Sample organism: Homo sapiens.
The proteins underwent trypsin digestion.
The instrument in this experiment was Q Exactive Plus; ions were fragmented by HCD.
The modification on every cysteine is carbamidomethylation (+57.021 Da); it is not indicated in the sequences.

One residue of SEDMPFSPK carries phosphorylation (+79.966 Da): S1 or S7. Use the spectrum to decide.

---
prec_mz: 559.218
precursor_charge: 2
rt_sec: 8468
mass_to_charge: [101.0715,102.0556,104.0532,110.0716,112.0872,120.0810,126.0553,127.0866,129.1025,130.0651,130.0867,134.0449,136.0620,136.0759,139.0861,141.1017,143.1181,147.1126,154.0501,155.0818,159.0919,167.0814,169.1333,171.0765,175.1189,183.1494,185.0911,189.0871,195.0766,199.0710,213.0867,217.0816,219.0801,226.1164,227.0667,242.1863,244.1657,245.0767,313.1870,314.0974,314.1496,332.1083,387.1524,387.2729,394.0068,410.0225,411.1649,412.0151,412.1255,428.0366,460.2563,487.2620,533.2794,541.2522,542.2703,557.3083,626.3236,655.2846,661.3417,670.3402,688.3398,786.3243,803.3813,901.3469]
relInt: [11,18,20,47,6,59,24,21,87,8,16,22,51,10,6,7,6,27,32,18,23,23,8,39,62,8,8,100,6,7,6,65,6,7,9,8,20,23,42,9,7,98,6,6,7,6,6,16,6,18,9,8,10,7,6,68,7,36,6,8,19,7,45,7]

Compatible with b2 at 217.0816, b3 at 332.1083 and y5 at 655.2846: S7. Not compatible: S1. The residue carrying it is S7: SEDMPFS[Phospho]PK.

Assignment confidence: very high
Fragment annotation: 147.1126 -> y1, 244.1657 -> y2, 411.1649 -> y3, 655.2846 -> y5, 786.3243 -> y6, 901.3469 -> y7, 217.0816 -> b2, 332.1083 -> b3, 129.1025 -> y1-H2O, 130.0867 -> y1-NH3, 313.1870 -> y3-H3PO4, 460.2563 -> y4-H3PO4, 557.3083 -> y5-H3PO4, 803.3813 -> y7-H3PO4, 199.0710 -> b2-H2O, 314.0974 -> b3-H2O, 189.0871 -> a2, 227.0667 -> int ED-H2O, 245.0767 -> int ED, 412.1255 -> int PFS[Phospho], 102.0556 -> E immonium, 104.0532 -> M immonium, 120.0810 -> F immonium